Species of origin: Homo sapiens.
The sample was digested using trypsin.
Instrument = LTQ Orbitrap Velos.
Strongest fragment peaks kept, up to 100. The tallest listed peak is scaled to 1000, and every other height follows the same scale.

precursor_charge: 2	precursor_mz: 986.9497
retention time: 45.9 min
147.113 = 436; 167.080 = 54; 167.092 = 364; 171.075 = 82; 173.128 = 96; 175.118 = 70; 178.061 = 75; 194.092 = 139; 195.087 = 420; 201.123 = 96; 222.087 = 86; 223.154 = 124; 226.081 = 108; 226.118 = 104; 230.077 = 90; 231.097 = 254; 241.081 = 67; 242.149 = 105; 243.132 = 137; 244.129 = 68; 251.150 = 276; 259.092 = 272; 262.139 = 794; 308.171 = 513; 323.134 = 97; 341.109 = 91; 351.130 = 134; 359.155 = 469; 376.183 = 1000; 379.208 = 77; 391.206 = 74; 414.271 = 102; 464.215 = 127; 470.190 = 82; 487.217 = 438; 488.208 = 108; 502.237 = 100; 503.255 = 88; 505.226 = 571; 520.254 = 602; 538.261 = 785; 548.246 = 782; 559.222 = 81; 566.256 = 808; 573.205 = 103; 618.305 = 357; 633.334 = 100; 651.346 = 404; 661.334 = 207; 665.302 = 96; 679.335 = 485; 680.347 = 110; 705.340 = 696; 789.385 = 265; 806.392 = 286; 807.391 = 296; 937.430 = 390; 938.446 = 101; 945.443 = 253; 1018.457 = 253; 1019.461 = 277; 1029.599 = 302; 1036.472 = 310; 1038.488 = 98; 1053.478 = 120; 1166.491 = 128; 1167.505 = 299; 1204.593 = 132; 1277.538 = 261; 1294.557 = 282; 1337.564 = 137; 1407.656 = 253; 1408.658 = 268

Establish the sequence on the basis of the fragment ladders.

The precursor appears at m/z 986.9497 with charge 2+; its neutral mass is 1971.885 Da.

y series, C-terminal residue first, counted from water plus a proton (19.018):
y1 147.113: +128.095 = K
y2 262.139: +115.026 = D
y3 376.183: +114.044 = N
y4 505.226: +129.043 = E
y5 618.305: +113.079 = L/I
y6 705.340: +87.035 = S
y7 806.392: +101.052 = T
y8 937.430: +131.038 = M
y10 1166.491: +229.061 = a gap consistent with D + N
y11 1294.557: +128.066 = Q
y12 1407.656: +113.099 = L/I
End of the y ladder to MH+: 565.24 = a gap, left open

b series, N-terminal residue first, counted from a proton (1.007):
b2 259.092: +258.085 = perhaps E + E
b 566.256: +307.164 = a gap, left open
b 679.335: +113.079 = L/I
b 807.391: +128.056 = Q
b 1036.472: +229.081 = a gap consistent with D + N
b 1167.505: +131.033 = M

What the steps support is (258.085 Da)(307.164 Da)LQ(229.081 Da)MTSLENDK; they leave the rest open. L is written for L/I.

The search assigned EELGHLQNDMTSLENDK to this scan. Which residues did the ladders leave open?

The gap of 258.085 is EE, calculated 258.085.
The gap of 307.164 is LGH, calculated 307.164.
The gap of 229.081 is ND, calculated 229.070.
The whole peptide comes to 1971.884 Da, against 1971.885 measured.

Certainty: high, 99%
Interpreted peaks:
147.113	y1
262.139	y2
376.183	y3
505.226	y4
618.305	y5
705.340	y6
806.392	y7
937.430	y8
1166.491	y10
1294.557	y11
1407.656	y12
259.092	b2
566.256	b5
679.335	b6
807.391	b7
1036.472	b9
1167.505	b10
244.129	y2-H2O
359.155	y3-NH3
487.217	y4-H2O
1277.538	y11-NH3
241.081	b2-H2O
548.246	b5-H2O
661.334	b6-H2O
789.385	b7-H2O
1018.457	b9-H2O
1337.564	b12-H2O
231.097	a2
538.261	a5
651.346	a6
167.092	GH-CO internal
173.128	SL-CO internal
195.087	GH internal
201.123	SL internal
223.154	HL-CO internal
230.077	ND internal
242.149	LQ internal
243.132	EL internal
251.150	HL internal
308.171	LGH internal
379.208	HLQ internal
1019.461	b9-H2O isotope
1408.658	y12 isotope